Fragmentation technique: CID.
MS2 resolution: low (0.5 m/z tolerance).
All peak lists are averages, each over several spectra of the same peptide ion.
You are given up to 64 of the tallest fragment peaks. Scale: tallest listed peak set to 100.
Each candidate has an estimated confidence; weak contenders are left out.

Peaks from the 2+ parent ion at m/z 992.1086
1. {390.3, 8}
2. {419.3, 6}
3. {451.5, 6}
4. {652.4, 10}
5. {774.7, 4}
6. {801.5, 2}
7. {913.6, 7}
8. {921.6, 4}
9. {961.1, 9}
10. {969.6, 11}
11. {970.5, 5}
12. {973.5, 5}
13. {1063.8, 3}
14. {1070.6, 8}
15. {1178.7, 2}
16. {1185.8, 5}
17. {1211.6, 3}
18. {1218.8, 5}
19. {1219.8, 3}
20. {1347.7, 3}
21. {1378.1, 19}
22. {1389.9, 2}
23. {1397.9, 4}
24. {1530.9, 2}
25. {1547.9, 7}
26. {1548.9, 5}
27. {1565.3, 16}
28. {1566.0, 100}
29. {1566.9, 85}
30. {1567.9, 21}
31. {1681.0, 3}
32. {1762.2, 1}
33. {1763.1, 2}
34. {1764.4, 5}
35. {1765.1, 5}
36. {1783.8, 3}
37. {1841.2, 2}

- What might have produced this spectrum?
  [iTRAQ8plex]-IPATIITGFLGSGK[iTRAQ8plex]
Conf.: 99%
Lower-ranked matches: none

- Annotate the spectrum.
    1566.0 y13
  1566.9 y13 iso1
  969.6 y7
  652.4 y4
  390.3 a1
  1070.6 y8
  1547.9 y13-18
  913.6 b6
  451.5 y1
  970.5 y7 iso1
  1218.8 b9
  1397.9 y11
  774.7 y13-18^2
  1219.8 b9 iso1

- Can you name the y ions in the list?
  y1, y4, y7, y8, y11 and y13.